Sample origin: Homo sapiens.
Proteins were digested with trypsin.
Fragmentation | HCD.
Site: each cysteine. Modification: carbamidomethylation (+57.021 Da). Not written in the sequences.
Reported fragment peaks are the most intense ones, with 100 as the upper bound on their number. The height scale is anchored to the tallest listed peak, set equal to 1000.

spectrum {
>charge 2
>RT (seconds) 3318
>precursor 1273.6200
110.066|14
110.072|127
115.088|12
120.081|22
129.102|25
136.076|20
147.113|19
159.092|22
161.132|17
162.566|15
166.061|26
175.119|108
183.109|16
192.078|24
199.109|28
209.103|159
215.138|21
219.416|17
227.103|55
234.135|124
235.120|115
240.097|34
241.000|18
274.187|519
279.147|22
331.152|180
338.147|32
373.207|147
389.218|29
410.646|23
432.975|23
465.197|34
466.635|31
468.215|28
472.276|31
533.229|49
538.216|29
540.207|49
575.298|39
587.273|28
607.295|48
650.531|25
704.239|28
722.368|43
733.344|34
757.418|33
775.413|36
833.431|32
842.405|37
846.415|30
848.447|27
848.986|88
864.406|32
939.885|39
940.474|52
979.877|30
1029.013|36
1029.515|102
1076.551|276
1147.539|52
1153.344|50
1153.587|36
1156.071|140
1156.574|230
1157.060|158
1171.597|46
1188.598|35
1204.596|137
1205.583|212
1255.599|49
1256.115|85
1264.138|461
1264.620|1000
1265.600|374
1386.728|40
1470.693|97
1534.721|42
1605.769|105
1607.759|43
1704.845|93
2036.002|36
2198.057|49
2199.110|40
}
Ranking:
1. HPNQQHVVATGGQDGMLSIWDVR as its M+1 isotope	90%
Chemical formula: C109H169N35O34S
Monoisotopic mass: 2544.2292 Da
Intensity explained: 54%
Protein match: Nucleoporin Nup43 (NUP43, Q8NFH3)
Residues: 226-248
Residues whose order the peaks leave open: N3-V7, T10-D14, G15-L17, S18-I19
Peak identities: 175.119 is y1; 274.187 is y2; 389.218 is y3; 575.298 is y4; 775.413 is y6; 1076.551 is y9; 1534.721 is y14; 1605.769 is y15; 1704.845 is y16; 1156.071 is y21^2+; 1204.596 is y22^2+; 235.120 is b2; 940.474 is b8; 1147.539 is y21-NH3^2+; 331.152 is b3-H2O; 587.273 is b5-H2O; 1264.138 is precursor-H2O^2+; 1264.620 is precursor-NH3^2+; 110.072 is immonium H; 159.092 is immonium W; 1156.574 is y21^2+ 13C